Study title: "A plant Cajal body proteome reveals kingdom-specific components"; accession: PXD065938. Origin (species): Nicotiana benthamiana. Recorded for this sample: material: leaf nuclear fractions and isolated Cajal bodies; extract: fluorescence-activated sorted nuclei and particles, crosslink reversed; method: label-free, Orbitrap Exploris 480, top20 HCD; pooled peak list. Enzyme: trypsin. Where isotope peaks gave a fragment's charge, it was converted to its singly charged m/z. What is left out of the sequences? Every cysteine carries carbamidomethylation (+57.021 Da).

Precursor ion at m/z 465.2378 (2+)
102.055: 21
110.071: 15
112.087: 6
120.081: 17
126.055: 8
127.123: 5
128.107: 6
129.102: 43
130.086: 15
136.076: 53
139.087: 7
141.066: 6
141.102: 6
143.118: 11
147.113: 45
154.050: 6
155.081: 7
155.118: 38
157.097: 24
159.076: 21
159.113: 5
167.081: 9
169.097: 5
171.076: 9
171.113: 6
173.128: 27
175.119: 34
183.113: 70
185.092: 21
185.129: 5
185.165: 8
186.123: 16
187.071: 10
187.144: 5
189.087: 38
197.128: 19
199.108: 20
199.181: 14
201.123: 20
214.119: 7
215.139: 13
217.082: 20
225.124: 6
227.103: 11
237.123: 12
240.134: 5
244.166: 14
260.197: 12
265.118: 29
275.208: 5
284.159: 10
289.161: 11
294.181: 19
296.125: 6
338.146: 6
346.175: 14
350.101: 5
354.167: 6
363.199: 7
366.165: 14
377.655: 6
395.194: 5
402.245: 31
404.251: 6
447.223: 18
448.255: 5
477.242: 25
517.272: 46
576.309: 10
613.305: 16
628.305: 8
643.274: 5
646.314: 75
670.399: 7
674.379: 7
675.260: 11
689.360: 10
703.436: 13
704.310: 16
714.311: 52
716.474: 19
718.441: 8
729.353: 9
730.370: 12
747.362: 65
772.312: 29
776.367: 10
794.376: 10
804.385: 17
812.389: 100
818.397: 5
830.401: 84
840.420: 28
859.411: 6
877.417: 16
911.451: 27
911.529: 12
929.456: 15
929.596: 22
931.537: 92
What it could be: not identified
Neutral mass: 928.461 Da